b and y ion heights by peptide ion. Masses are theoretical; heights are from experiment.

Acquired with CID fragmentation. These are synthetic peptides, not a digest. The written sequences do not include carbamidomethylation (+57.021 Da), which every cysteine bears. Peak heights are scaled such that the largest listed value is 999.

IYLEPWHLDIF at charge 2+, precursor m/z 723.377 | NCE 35
pic 277.1547 intensité 290 = b(2)
pic 279.1703 intensité 90 = y(2)
pic 390.2387 intensité 130 = b(3)
pic 394.1973 intensité 30 = y(3)
pic 415.7134 intensité 20 = y(6)++
pic 464.2398 intensité 50 = y(7)++
pic 470.2398 intensité 20 = b(7)++
pic 507.2813 intensité 50 = y(4)
pic 519.2813 intensité 230 = b(4)
pic 526.7818 intensité 30 = b(8)++
pic 528.7611 intensité 20 = y(8)++
pic 584.2953 intensité 300 = b(9)++
pic 585.3031 intensité 210 = y(9)++
pic 616.3341 intensité 30 = b(5)
pic 640.8373 intensité 999 = b(10)++
pic 644.3402 intensité 90 = y(5)
pic 666.8348 intensité 220 = y(10)++
pic 802.4134 intensité 40 = b(6)
pic 830.4196 intensité 30 = y(6)
pic 927.4723 intensité 759 = y(7)
pic 939.4723 intensité 90 = b(7)
pic 1052.5564 intensité 40 = b(8)
pic 1056.5149 intensité 220 = y(8)
pic 1167.5834 intensité 320 = b(9)
pic 1169.5990 intensité 400 = y(9)
pic 1280.6674 intensité 160 = b(10)
pic 1332.6624 intensité 20 = y(10)

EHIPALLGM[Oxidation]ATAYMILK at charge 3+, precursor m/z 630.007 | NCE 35
pic 260.1969 intensité 82 = y(2)
pic 267.1088 intensité 328 = b(2)
pic 334.1960 intensité 33 = y(5)++
pic 369.7146 intensité 16 = y(6)++
pic 373.2809 intensité 82 = y(3)
pic 380.1928 intensité 197 = b(3)
pic 387.7291 intensité 131 = b(7)++
pic 416.2398 intensité 98 = b(8)++
pic 420.2384 intensité 49 = y(7)++
pic 455.7570 intensité 33 = y(8)++
pic 477.2456 intensité 33 = b(4)
pic 489.7575 intensité 344 = b(9)++
pic 504.3214 intensité 115 = y(4)
pic 525.2761 intensité 442 = b(10)++
pic 529.2747 intensité 213 = y(9)++
pic 548.2827 intensité 147 = b(5)
pic 557.7854 intensité 344 = y(10)++
pic 575.7999 intensité 229 = b(11)++
pic 611.3184 intensité 999 = b(12)++
pic 614.3275 intensité 410 = y(11)++
pic 661.3668 intensité 180 = b(6)
pic 667.3848 intensité 328 = y(5)
pic 670.8694 intensité 65 = y(12)++
pic 692.8501 intensité 164 = b(13)++
pic 706.3880 intensité 33 = y(13)++
pic 738.4219 intensité 262 = y(6)
pic 754.9144 intensité 131 = y(14)++
pic 758.3704 intensité 98 = b(14)++
pic 774.4509 intensité 229 = b(7)
pic 811.4564 intensité 16 = y(15)++
pic 814.9124 intensité 426 = b(15)++
pic 831.4723 intensité 377 = b(8)
pic 839.4695 intensité 475 = y(7)
pic 871.4544 intensité 377 = b(16)++
pic 879.9859 intensité 33 = y(16)++
pic 910.5067 intensité 213 = y(8)
pic 978.5077 intensité 33 = b(9)
pic 1049.5448 intensité 33 = b(10)
pic 1057.5420 intensité 33 = y(9)
pic 1114.5635 intensité 82 = y(10)

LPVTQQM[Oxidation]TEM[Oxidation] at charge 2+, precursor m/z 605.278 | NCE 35
pic 211.1441 intensité 60 = b(2)
pic 295.0958 intensité 120 = y(2)
pic 310.2125 intensité 349 = b(3)
pic 396.1435 intensité 156 = y(3)
pic 411.2602 intensité 36 = b(4)
pic 539.3188 intensité 301 = b(5)
pic 543.1789 intensité 144 = y(4)
pic 667.3774 intensité 169 = b(6)
pic 671.2375 intensité 169 = y(5)
pic 799.2961 intensité 48 = y(6)
pic 814.4128 intensité 277 = b(7)
pic 900.3438 intensité 710 = y(7)
pic 915.4604 intensité 217 = b(8)
pic 1044.5031 intensité 999 = b(9)

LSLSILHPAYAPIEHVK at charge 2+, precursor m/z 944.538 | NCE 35
pic 383.2401 intensité 50 = y(3)
pic 478.7636 intensité 40 = y(8)++
pic 512.2827 intensité 20 = y(4)
pic 514.3235 intensité 20 = b(5)
pic 562.8086 intensité 20 = y(10)++
pic 627.4076 intensité 20 = b(6)
pic 631.3380 intensité 30 = y(11)++
pic 687.8801 intensité 10 = y(12)++
pic 722.4196 intensité 120 = y(6)
pic 744.4221 intensité 20 = y(13)++
pic 753.4218 intensité 10 = b(14)++
pic 764.4665 intensité 340 = b(7)
pic 787.9381 intensité 40 = y(14)++
pic 793.4567 intensité 70 = y(7)
pic 821.9512 intensité 220 = b(15)++
pic 844.4802 intensité 30 = y(15)++
pic 861.5193 intensité 10 = b(8)
pic 871.4854 intensité 230 = b(16)++
pic 932.5564 intensité 30 = b(9)
pic 956.5200 intensité 40 = y(8)
pic 1027.5571 intensité 60 = y(9)
pic 1095.6198 intensité 70 = b(10)
pic 1124.6099 intensité 999 = y(10)
pic 1166.6569 intensité 100 = b(11)
pic 1261.6688 intensité 280 = y(11)
pic 1374.7528 intensité 100 = y(12)
pic 1376.7937 intensité 30 = b(13)
pic 1505.8362 intensité 110 = b(14)
pic 1642.8951 intensité 10 = b(15)

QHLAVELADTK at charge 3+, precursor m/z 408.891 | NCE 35
pic 147.1128 intensité 30 = y(1)
pic 217.6159 intensité 30 = y(4)++
pic 225.6266 intensité 40 = b(4)++
pic 248.1605 intensité 340 = y(2)
pic 266.1248 intensité 60 = b(2)
pic 274.1579 intensité 539 = y(5)++
pic 275.1608 intensité 280 = b(5)++
pic 338.6792 intensité 290 = y(6)++
pic 339.6821 intensité 999 = b(6)++
pic 363.1874 intensité 290 = y(3)
pic 379.2088 intensité 60 = b(3)
pic 388.2134 intensité 270 = y(7)++
pic 396.2242 intensité 869 = b(7)++
pic 423.7320 intensité 30 = y(8)++
pic 431.7427 intensité 330 = b(8)++
pic 434.2245 intensité 919 = y(4)
pic 450.2459 intensité 260 = b(4)
pic 480.2740 intensité 70 = y(9)++
pic 489.2562 intensité 270 = b(9)++
pic 539.7800 intensité 70 = b(10)++
pic 547.3086 intensité 859 = y(5)
pic 548.8035 intensité 220 = y(10)++
pic 549.3143 intensité 400 = b(5)
pic 676.3512 intensité 280 = y(6)
pic 678.3569 intensité 350 = b(6)
pic 775.4196 intensité 20 = y(7)
pic 791.4410 intensité 30 = b(7)

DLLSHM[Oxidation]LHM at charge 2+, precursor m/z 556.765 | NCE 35
pic 229.1183 intensité 360 = b(2)
pic 287.1172 intensité 180 = y(2)
pic 342.2024 intensité 110 = b(3)
pic 342.6515 intensité 180 = y(5)++
pic 357.1680 intensité 10 = b(6)++
pic 386.1674 intensité 230 = y(6)++
pic 400.2013 intensité 90 = y(3)
pic 413.7100 intensité 10 = b(7)++
pic 429.2344 intensité 100 = b(4)
pic 442.7095 intensité 949 = y(7)++
pic 482.2395 intensité 669 = b(8)++
pic 499.2515 intensité 559 = y(8)++
pic 547.2367 intensité 90 = y(4)
pic 566.2933 intensité 80 = b(5)
pic 684.2956 intensité 440 = y(5)
pic 713.3287 intensité 130 = b(6)
pic 771.3276 intensité 999 = y(6)
pic 826.4128 intensité 310 = b(7)
pic 884.4117 intensité 320 = y(7)
pic 963.4717 intensité 60 = b(8)

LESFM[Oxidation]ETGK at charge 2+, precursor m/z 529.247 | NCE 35
pic 204.1343 intensité 20 = y(2)
pic 243.1339 intensité 300 = b(2)
pic 305.1819 intensité 20 = y(3)
pic 330.1660 intensité 30 = b(3)
pic 408.1838 intensité 40 = y(7)++
pic 434.2245 intensité 30 = y(4)
pic 472.7051 intensité 20 = y(8)++
pic 477.2344 intensité 20 = b(4)
pic 581.2599 intensité 60 = y(5)
pic 624.2698 intensité 20 = b(5)
pic 728.3284 intensité 80 = y(6)
pic 753.3124 intensité 10 = b(6)
pic 815.3604 intensité 999 = y(7)
pic 854.3600 intensité 20 = b(7)
pic 911.3815 intensité 10 = b(8)
pic 944.4030 intensité 50 = y(8)

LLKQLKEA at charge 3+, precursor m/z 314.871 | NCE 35
pic 227.1754 intensité 90 = b(2)
pic 242.1681 intensité 40 = b(4)++
pic 294.6712 intensité 10 = y(5)++
pic 298.7101 intensité 10 = b(5)++
pic 347.1925 intensité 50 = y(3)
pic 355.2704 intensité 10 = b(3)
pic 358.7187 intensité 829 = y(6)++
pic 362.7576 intensité 10 = b(6)++
pic 415.2607 intensité 999 = y(7)++
pic 427.2789 intensité 120 = b(7)++
pic 460.2766 intensité 40 = y(4)
pic 588.3351 intensité 20 = y(5)